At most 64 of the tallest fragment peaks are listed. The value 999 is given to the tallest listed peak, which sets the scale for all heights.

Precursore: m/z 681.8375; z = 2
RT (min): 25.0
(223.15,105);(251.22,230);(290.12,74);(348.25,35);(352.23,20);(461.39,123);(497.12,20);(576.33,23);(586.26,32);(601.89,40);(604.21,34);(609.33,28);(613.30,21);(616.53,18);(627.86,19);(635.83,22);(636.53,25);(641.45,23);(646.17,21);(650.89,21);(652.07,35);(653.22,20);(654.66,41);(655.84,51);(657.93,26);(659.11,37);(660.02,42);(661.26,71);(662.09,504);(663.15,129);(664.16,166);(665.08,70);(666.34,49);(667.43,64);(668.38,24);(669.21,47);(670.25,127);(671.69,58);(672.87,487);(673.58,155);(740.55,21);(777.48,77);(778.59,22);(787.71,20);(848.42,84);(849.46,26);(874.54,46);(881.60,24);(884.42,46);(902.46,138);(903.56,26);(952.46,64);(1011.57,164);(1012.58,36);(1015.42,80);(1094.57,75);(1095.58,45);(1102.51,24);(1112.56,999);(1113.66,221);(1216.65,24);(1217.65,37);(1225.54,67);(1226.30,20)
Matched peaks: 1112.56 = y10; 672.87 = p-18^2+; 251.22 = b2; 1113.66 = y10 13C; 1011.57 = y9; 902.46 = b8; 461.39 = y4; 223.15 = a2; 848.42 = y8; 1015.42 = b9; 777.48 = y7; 1094.57 = y10-18; 1225.54 = y11; 884.42 = b8-18; 1012.58 = y9 13C; 348.25 = y3; 586.26 = b5; 849.46 = y8 13C; 903.56 = b8 13C; 1102.51 = b10; 1216.65 = b11; 576.33 = y5; 778.59 = y7 13C; 352.23 = b3
Putative peptide: HITYANSDISNK, confident, 99%
Formula: C58H91N17O21
Mass error: +2.1 ppm
Share of listed intensity explained: 57%
Bonds covered: 10 of 11
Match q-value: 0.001
Protein: Spindle pole body component 110 (SPC110, P32380)
Location: 147-158
Protein's organism: Saccharomyces cerevisiae

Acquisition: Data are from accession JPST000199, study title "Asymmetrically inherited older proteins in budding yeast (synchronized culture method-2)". The biological material was derived from Saccharomyces cerevisiae. Sample details: run type: fraction series; material: daughter cells; time: one synchronized cell cycle from virgin G1 cells; fraction: 12. Digestion of the proteins employed trypsin. The data come from LTQ Orbitrap. Fragment m/z values are accurate only to about 0.5.